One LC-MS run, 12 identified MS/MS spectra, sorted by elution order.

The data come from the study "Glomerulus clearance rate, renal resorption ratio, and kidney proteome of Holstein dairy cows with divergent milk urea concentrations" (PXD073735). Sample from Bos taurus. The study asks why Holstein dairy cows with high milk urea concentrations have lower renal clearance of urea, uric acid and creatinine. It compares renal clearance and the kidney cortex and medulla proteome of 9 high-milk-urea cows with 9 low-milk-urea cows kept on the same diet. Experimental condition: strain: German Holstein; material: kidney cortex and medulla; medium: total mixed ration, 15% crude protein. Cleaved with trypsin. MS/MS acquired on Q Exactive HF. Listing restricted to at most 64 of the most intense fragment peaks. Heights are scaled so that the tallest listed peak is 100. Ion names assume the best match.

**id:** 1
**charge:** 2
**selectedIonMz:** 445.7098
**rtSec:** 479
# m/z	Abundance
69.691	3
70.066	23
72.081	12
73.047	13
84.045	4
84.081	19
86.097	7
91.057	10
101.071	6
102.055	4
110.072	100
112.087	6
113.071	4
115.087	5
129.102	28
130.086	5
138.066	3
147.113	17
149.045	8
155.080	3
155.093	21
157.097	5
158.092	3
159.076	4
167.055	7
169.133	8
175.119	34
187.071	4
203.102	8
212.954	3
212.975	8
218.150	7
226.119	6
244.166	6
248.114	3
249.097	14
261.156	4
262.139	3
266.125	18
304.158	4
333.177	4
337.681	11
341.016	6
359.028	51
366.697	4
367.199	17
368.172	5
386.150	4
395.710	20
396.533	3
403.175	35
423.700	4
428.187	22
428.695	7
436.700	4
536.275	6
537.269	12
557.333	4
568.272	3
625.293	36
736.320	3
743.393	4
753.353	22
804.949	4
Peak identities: 175.119: y1; 304.158: y2; 568.272: y4; 625.293: y5; 753.353: y6; 266.125: b2; 158.092: y1-NH3; 736.320: y6-NH3; 368.172: y6-H2O^2+; 248.114: b2-H2O; 249.097: b2-NH3; 436.700: precursor-H2O^2+; 84.045: imm E-H2O; 101.071: imm Q; 102.055: imm E; 110.072: imm H; 112.087: imm R-NH3
Rank 1: HQGYTER [very strong]
Mods: none
Chemical formula: C37H55N13O13
Monoisotopic mass: 889.4042 Da
Residues whose order the peaks leave open: Y4-T5

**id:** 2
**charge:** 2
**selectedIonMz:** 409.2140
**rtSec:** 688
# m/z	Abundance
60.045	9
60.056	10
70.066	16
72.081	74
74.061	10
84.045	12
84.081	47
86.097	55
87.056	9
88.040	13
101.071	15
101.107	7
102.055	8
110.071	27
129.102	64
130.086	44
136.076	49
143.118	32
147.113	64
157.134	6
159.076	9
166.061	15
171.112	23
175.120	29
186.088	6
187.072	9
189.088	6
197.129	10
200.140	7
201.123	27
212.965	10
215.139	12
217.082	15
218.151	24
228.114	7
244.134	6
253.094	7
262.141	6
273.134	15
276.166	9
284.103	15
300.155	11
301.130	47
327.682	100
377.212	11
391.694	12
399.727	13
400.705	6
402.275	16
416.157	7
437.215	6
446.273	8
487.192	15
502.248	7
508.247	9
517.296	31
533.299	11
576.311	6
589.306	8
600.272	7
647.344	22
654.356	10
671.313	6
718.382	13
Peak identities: 147.113: y1; 218.151: y2; 402.275: y4; 517.296: y5; 654.356: y6; 327.682: y6^2+; 301.130: b2; 416.157: b3; 487.192: b4; 600.272: b5; 671.313: b6; 129.102: y1-H2O; 130.086: y1-NH3; 200.140: y2-H2O; 201.123: y2-NH3; 273.134: a2; 400.705: precursor-NH3^2+; 159.076: int DA-CO; 187.072: int DA; 253.094: int HD; 300.155: int DAL; 437.215: int HDAL; 84.081: imm K-NH3; 86.097: imm L/I; 88.040: imm D; 101.107: imm K; 110.071: imm H; 136.076: imm Y
Rank 1: YHDALAK [very strong]
Mods: none
Chemical formula: C37H56N10O11
Monoisotopic mass: 816.4130 Da
Residues whose order the peaks leave open: none

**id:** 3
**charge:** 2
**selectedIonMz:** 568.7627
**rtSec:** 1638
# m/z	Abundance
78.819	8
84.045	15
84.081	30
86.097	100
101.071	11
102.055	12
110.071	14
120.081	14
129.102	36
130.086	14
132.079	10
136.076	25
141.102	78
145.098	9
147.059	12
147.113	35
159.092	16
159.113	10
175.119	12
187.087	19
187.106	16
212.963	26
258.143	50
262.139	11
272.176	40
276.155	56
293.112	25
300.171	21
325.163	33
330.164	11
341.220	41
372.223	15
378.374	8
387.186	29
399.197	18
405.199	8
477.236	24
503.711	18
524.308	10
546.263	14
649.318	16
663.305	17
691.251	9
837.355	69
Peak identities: 147.113: y1; 262.139: y2; 399.197: y3; 663.305: y5; 837.355: y6; 300.171: b2; 129.102: y1-H2O; 130.086: y1-NH3; 503.711: y7-NH3^2+; 272.176: a2; 84.081: imm K-NH3; 86.097: imm L/I; 110.071: imm H; 136.076: imm Y; 159.092: imm W
Rank 1: LWC[Propionamide]TYHDK [very strong]
Mods: propionamide on C3
Chemical formula: C52H73N13O14S
Monoisotopic mass: 1135.5121 Da
Residues whose order the peaks leave open: L1-W2, T4-Y5

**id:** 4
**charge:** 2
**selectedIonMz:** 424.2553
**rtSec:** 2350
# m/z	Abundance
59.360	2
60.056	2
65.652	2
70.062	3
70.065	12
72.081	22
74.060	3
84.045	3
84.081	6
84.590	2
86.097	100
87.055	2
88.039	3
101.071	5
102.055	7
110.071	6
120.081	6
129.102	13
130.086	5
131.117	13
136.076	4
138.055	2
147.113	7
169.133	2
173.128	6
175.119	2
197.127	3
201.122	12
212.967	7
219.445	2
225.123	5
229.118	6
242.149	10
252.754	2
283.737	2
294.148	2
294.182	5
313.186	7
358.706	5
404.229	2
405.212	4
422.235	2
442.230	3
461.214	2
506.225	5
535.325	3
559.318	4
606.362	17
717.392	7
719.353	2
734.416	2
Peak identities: 147.113: y1; 294.182: y2; 422.235: y3; 535.325: y4; 606.362: y5; 734.416: y6; 242.149: b2; 313.186: b3; 129.102: y1-H2O; 130.086: y1-NH3; 404.229: y3-H2O; 405.212: y3-NH3; 717.392: y6-NH3; 225.123: b2-NH3; 84.045: imm Q-NH3; 84.081: imm K-NH3; 86.097: imm L/I; 101.071: imm Q; 120.081: imm F
Rank 1: LQAIQFK [very strong]
Mods: none
Chemical formula: C40H66N10O10
Monoisotopic mass: 846.4963 Da
Residues whose order the peaks leave open: none

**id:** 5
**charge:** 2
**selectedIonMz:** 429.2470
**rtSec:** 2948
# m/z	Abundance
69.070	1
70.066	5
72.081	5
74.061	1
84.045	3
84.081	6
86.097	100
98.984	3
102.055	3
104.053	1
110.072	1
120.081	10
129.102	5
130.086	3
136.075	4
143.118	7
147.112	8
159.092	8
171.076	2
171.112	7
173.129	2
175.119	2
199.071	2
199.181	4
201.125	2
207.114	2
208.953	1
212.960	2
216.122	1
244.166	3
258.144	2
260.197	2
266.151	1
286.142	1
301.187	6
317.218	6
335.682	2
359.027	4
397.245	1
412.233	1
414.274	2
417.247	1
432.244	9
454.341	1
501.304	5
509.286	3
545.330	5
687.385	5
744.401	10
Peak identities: 147.112: y1; 244.166: y2; 301.187: y3; 414.274: y4; 501.304: y5; 687.385: y6; 744.401: y7; 171.112: b2; 129.102: y1-H2O; 130.086: y1-NH3; 397.245: y4-NH3; 335.682: y6-NH3^2+; 143.118: a2; 173.129: int SI-CO; 201.125: int SI; 258.144: int SIG; 70.066: imm P; 84.081: imm K-NH3; 86.097: imm L/I; 159.092: imm W
Rank 1: LGWSIGPK [very strong]
Mods: none
Chemical formula: C41H64N10O10
Monoisotopic mass: 856.4807 Da
Residues whose order the peaks leave open: none

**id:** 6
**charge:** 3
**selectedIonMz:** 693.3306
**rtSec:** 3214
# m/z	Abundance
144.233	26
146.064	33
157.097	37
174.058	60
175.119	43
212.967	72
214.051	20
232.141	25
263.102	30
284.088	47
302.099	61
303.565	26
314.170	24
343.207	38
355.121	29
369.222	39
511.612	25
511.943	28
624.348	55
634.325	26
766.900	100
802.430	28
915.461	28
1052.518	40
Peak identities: 175.119: y1; 369.222: y3; 624.348: y6; 915.461: y8; 1052.518: y9; 766.900: y15^2+; 802.430: y16^2+; 174.058: b1; 146.064: a1; 284.088: int EGD-H2O; 302.099: int EGD
Rank 1: [Acetyl]-MEGDAPVAAAAHYQPASPPR [strong]
Mods: acetylation on the N-terminus
Chemical formula: C90H136N26O29S
Monoisotopic mass: 2076.9687 Da
Residues whose order the peaks leave open: E2-D4, P6-A11, Y13-Q14, P15-S17

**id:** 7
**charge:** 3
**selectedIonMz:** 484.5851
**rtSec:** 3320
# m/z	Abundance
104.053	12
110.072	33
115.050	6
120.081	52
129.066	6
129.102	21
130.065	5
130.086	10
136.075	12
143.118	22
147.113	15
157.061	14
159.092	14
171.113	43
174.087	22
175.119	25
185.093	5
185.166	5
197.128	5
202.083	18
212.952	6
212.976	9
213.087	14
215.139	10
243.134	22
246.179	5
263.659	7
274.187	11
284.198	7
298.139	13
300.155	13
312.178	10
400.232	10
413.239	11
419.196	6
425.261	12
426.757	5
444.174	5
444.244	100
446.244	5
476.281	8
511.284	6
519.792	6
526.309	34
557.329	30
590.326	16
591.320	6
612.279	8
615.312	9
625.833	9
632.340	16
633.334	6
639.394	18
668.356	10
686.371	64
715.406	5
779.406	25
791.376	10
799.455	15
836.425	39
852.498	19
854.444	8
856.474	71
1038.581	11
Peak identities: 175.119: y1; 312.178: y2; 425.261: y3; 526.309: y4; 263.659: y4^2+; 639.394: y5; 852.498: y8; 426.757: y8^2+; 1038.581: y9; 519.792: y9^2+; 625.833: y11^2+; 202.083: b2; 511.284: y9-NH3^2+; 174.087: a2; 612.279: int PDWGGV; 110.072: imm H; 159.092: imm W
Rank 1: NSPDWGGVITLHR [very strong]
Mods: none
Chemical formula: C64H98N20O19
Monoisotopic mass: 1450.7317 Da
Residues whose order the peaks leave open: N1-S2, P3-D4, G6-V8

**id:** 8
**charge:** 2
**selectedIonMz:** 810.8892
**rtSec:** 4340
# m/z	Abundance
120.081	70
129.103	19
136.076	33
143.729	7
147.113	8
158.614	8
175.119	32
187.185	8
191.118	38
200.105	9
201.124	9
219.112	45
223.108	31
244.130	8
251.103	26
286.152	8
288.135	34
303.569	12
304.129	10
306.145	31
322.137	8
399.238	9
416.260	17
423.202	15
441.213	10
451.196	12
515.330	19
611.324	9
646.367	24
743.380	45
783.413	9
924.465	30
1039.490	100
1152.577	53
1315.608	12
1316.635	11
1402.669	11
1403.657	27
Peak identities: 175.119: y1; 416.260: y3; 515.330: y4; 646.367: y5; 924.465: y7; 1039.490: y8; 1152.577: y9; 1402.669: y11; 219.112: b2; 306.145: b3; 286.152: y2-NH3; 399.238: y3-NH3; 288.135: b3-H2O; 451.196: b4-H2O; 191.118: a2; 223.108: int SY-CO; 251.103: int SY; 120.081: imm F; 136.076: imm Y
Rank 1: FASYIDDYMVLQR [very strong]
Mods: none
Chemical formula: C74H109N17O22S
Monoisotopic mass: 1619.7654 Da
Residues whose order the peaks leave open: F1-A2, D7-Y8, L11-Q12

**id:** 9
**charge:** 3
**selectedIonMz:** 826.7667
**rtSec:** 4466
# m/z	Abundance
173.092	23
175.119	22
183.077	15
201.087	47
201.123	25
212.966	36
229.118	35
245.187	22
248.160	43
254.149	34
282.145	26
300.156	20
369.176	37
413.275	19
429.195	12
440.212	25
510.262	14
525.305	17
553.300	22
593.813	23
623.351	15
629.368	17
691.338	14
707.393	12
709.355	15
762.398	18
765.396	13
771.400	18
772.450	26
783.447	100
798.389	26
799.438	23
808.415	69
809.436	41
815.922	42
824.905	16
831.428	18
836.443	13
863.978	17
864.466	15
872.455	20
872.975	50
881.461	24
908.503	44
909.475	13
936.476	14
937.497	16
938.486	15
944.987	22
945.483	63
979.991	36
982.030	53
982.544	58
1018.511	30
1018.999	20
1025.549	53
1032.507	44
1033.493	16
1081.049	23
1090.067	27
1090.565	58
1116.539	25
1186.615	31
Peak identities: 248.160: y2; 772.450: y14^2+; 872.975: y16^2+; 908.503: y17^2+; 982.030: y18^2+; 1025.549: y19^2+; 1090.067: y20^2+; 201.087: b2; 300.156: b3; 429.195: b4; 824.905: b15^2+; 863.978: y16-H2O^2+; 864.466: y16-NH3^2+; 1081.049: y20-H2O^2+; 183.077: b2-H2O; 282.145: b3-H2O; 173.092: a2; 1090.565: y20^2+ isotope
Rank 1: EAVESFANSPLSYRPVAIALDTK [strong]
Mods: none
Chemical formula: C111H176N28O36
Monoisotopic mass: 2477.2802 Da
Residues whose order the peaks leave open: E1-A2, N8-S9, P10-P15, V16-D21, T22-K23

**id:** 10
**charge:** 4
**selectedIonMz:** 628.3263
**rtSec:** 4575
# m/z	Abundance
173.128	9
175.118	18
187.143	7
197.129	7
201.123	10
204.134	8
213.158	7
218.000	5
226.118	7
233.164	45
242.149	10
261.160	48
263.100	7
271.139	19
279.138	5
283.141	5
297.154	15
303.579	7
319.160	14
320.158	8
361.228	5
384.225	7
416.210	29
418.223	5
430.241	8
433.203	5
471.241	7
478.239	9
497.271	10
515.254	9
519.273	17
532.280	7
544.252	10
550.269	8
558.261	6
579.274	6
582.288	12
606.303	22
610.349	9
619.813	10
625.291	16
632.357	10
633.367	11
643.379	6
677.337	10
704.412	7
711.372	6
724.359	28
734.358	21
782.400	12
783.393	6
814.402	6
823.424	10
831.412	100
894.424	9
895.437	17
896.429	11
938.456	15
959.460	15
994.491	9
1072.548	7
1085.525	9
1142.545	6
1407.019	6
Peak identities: 175.118: y1; 478.239: y4; 606.303: y6; 677.337: y7; 734.358: y8; 831.412: y9; 416.210: y9^2+; 959.460: y10; 1072.548: y11; 201.123: b2; 497.271: b5; 610.349: b6; 782.400: b8; 173.128: a2; 226.118: int PGA; 271.139: int VGN; 283.141: int QPG; 297.154: int PAQ; 384.225: int GNVL; 582.288: int PAQLGD
Rank 1: LSPAQLGDIC[Propionamide]VGNVLQPGAGATMAR [very strong]
Mods: propionamide on C10
Chemical formula: C106H180N32O34S2
Monoisotopic mass: 2509.2781 Da
Residues whose order the peaks leave open: L1-S2, P3-Q5, G7-D8, I9-V14, G20-A21, T22-A24

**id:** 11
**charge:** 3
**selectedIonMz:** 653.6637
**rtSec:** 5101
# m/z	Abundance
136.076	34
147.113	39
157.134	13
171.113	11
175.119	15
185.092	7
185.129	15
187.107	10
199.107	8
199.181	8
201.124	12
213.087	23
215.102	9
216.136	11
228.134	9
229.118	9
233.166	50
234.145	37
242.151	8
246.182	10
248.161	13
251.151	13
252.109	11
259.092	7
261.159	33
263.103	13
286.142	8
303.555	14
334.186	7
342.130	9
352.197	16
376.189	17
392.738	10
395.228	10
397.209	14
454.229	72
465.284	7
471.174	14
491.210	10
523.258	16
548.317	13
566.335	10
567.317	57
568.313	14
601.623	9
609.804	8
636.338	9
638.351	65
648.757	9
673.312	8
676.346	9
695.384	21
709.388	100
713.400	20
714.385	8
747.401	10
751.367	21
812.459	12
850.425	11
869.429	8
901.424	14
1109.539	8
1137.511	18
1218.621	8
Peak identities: 147.113: y1; 234.145: y2; 397.209: y3; 199.107: y3^2+; 454.229: y4; 567.317: y5; 638.351: y6; 709.388: y7; 1109.539: y11; 261.159: b2; 523.258: b4; 636.338: b5; 751.367: b6; 1137.511: b10; 216.136: y2-H2O; 233.166: a2; 157.134: int LA-CO; 171.113: int GL; 185.129: int LA; 187.107: int DV-CO; 201.124: int DL-CO; 215.102: int DV; 229.118: int DL; 242.151: int GLA; 263.103: int FD; 286.142: int DGL; 376.189: int LFD; 491.210: int FDLD; 136.076: imm Y
Rank 1: FLFDLDVDDGLAAIGYSK [very strong]
Mods: none
Chemical formula: C91H135N19O29
Monoisotopic mass: 1957.9673 Da
Residues whose order the peaks leave open: F1-L2, F3-D4, D8-G10

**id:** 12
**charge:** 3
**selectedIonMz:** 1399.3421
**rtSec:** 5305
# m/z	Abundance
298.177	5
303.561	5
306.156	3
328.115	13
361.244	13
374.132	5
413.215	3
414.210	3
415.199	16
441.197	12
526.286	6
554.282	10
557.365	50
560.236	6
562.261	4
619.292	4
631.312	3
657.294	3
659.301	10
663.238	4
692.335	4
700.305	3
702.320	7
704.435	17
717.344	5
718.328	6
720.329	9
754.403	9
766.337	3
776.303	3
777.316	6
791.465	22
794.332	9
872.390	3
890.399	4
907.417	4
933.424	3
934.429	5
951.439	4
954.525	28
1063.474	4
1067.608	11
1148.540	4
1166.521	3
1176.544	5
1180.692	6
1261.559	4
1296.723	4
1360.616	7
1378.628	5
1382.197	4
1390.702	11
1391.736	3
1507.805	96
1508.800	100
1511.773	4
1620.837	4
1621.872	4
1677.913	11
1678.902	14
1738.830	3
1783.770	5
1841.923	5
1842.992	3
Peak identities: 361.244: y3; 557.365: y5; 704.435: y6; 791.465: y7; 954.525: y8; 1067.608: y9; 1180.692: y10; 1507.805: y13; 754.403: y13^2+; 1677.913: y15; 1738.830: y32^2+; 415.199: b3; 562.261: b4; 619.292: b5; 720.329: b6; 1378.628: b12; 702.320: b6-H2O; 1261.559: b11-H2O; 1360.616: b12-H2O; 692.335: a6; 298.177: int PVT; 328.115: int PDD; 374.132: int SDGN; 441.197: int IPDD; 554.282: int PDDLL; 560.236: int PEGEF; 659.301: int PEGEFV; 717.344: int PDDLLY; 1508.800: y13 isotope; 1678.902: y15 isotope
Rank 1: DIWFGTPEGEFVSM[Oxidation]GIISDGNSYGIPDDLLYSFPVTIK [strong]
Mods: oxidation on M14
Chemical formula: C194H283N41O61S
Monoisotopic mass: 4195.0024 Da
Residues whose order the peaks leave open: D1-W3, P7-V12, S13-Y23, G24-I25, P26-D28, P34-V35, T36-K38